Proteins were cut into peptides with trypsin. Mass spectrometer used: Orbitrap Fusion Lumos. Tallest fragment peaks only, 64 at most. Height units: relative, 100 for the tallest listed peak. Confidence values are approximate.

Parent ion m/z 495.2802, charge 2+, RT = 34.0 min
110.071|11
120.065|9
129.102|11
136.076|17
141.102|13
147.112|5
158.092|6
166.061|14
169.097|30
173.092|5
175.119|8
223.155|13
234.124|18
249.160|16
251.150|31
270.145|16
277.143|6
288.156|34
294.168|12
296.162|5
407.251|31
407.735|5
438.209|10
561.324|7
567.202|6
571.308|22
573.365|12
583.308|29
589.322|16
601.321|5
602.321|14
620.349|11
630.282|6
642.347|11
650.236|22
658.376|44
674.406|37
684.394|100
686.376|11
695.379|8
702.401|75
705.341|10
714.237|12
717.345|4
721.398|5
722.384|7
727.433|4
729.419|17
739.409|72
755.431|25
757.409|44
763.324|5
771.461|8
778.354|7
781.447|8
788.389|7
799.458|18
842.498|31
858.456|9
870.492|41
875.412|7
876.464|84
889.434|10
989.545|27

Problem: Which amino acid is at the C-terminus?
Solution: Threonine, symbol T.

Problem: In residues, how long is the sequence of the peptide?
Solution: A total of 9 residues.

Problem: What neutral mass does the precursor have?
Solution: Computed: 988.546 Da. Method: (m/z − 1.00728) × 2.

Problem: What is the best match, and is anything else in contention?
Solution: LHRPPTPAT
Match confidence: almost certain, 99%

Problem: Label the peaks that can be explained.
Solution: Imm-H at 110.071, y1 at 120.065, int PA-CO at 141.102, int PA at 169.097, y2-H2O at 173.092, a2 at 223.155, b2 at 251.150, y3-H2O at 270.145, y3 at 288.156, int HR at 294.168, int PPT at 296.162, b3 at 407.251, y6 at 583.308, a6 at 674.406, b6-H2O at 684.394, b6 at 702.401, y7-H2O at 721.398, y7-NH3 at 722.384, y7 at 739.409, a7 at 771.461, b7-H2O at 781.447, b7 at 799.458, a8 at 842.498, y8-H2O at 858.456, b8 at 870.492, y8 at 876.464, parent at 989.545

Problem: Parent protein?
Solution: Uncharacterized protein (g.14412, A0A1B6EI83, Cuerna arida), residues 89 to 97.

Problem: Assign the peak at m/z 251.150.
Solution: m/z 251.150, ion b2, the first 2 residues (LH), charge 1+.